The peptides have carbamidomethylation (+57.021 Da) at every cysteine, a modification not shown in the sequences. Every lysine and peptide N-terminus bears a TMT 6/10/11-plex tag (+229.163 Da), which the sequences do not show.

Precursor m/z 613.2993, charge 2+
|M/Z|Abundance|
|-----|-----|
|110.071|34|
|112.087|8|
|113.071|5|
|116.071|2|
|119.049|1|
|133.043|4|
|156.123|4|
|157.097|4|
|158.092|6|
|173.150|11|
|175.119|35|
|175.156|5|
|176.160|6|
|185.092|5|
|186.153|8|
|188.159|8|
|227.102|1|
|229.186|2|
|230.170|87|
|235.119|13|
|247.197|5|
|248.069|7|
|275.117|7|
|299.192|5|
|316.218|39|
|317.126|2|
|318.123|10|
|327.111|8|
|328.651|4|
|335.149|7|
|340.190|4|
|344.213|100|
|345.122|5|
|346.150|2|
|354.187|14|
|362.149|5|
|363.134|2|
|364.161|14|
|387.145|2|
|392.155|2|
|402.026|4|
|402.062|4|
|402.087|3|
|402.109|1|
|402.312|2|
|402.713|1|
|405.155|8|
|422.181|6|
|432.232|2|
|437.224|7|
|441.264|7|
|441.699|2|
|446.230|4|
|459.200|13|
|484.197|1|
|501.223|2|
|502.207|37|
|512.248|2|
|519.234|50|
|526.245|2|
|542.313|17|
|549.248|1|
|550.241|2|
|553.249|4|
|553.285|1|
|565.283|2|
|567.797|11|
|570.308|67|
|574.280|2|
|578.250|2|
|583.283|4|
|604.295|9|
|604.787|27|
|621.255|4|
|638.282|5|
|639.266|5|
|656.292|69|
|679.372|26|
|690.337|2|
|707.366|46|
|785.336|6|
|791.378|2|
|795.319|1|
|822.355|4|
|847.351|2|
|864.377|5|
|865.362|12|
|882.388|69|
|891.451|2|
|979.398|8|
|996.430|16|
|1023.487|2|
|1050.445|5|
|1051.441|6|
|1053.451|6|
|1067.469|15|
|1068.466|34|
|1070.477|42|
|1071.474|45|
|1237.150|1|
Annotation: 175.119 y(1); 335.149 y(2); 422.181 y(3); 519.234 y(4); 656.292 y(5); 328.651 y(5)++; 785.336 y(6); 882.388 y(7); 441.699 y(7)++; 344.213 b(1); 441.264 b(2); 570.308 b(3); 707.366 b(4); 354.187 b(4)++; 402.713 b(5)++; 891.451 b(6); 446.230 b(6)++; 526.245 b(7)++; 158.092 y(1)-NH3; 318.123 y(2)-NH3; 405.155 y(3)-NH3; 501.223 y(4)-H2O; 502.207 y(4)-NH3; 638.282 y(5)-H2O; 639.266 y(5)-NH3; 864.377 y(7)-H2O; 865.362 y(7)-NH3; 553.285 b(3)-NH3; 690.337 b(4)-NH3; 437.224 b(6)-H2O++; 316.218 a(1); 542.313 a(3); 679.372 a(4); 604.295 parent-H2O++; 604.787 parent-NH3++; 157.097 internal PS-CO; 185.092 internal PS; 227.102 internal PE; 235.119 internal HP; 248.069 internal SC; 327.111 internal PSC-H2O; 345.122 internal PSC; 346.150 internal PEH-H2O; 364.161 internal PEH; 110.071 immonium H; 112.087 immonium R-NH3; 133.043 immonium C(cam); 230.170 cleaved tag
Potential peptides:
1. NPEHPSCR	near certain, 99%
Modified residues: only the fixed ones; Chemical formula: C47[13C]4H81N16[15N]O16S; Theoretical neutral mass: 1224.5872 Da; Precursor mass error: -2.6 ppm; Intensity explained: 73%; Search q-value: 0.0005; From protein: ADP-ribosyl cyclase/cyclic ADP-ribose hydrolase 1 (Cd38, Q64244); Position in protein: 293-300

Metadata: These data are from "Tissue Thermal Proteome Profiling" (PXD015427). Taxonomy: Rattus norvegicus. Protease for the digest: trypsin. Note that the data were acquired on Q Exactive with HCD fragmentation.